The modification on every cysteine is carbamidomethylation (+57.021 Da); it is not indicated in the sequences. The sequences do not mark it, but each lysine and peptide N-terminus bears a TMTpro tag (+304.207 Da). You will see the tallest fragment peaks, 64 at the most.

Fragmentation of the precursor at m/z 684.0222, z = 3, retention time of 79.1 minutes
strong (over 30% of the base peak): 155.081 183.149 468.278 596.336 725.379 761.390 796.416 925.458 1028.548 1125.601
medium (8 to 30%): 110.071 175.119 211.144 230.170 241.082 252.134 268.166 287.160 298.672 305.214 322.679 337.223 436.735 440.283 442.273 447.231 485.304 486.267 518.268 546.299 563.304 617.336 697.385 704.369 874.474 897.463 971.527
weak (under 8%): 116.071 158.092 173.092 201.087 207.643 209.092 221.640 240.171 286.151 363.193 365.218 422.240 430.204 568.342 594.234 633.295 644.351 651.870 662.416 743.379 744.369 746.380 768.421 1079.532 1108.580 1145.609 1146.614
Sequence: YQEAEPGPLGSAVGSQR - confident, 99%
Modified residues: only the fixed ones
Elemental formula: C82[13C]7H141N23[15N]2O30
Monoisotopic mass: 2049.0452 Da
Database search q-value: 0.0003
Protein: Splicing regulator ARVCF (ARVCF, O00192)
Location: 592-608
Species: Homo sapiens
Observed mass: 2049.045 Da
Residues the ladder does not order: G14-Q16
Explained peaks: PG internal 155.081; y1-NH3 158.092; EA-CO internal 173.092; y1 175.119; PL-CO internal 183.149; EA internal 201.087; PL internal 211.144; PGP internal 252.134; GPL internal 268.166; y2-NH3 286.151; cleaved tag 305.214; PGPL internal 365.218; PGPLG internal 422.240; y4-NH3 430.204; a1 440.283; y4 447.231; b1 468.278; y10++ 486.267; y5 546.299; y12++ 563.304; a2 568.342; b2 596.336; y6 617.336; a3 697.385; y7 704.369; b3 725.379; y8-H2O 743.379; y8-NH3 744.369; y8 761.390; a4 768.421; b4 796.416; y9 874.474; a5 897.463; b5 925.458; y10 971.527; y11 1028.548; b7 1079.532; y12-NH3 1108.580; y12 1125.601
Apparently also in the isolation window: HMALDMGNEIDTQNR [z=3] - y4 518.268; y5 633.295; b3 644.351; y6 746.380

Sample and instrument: The analysed material came from Homo sapiens. The peptides come from proteins digested with trypsin. The mass spectrometer used was Orbitrap Exploris 480, with HCD as the fragmentation method.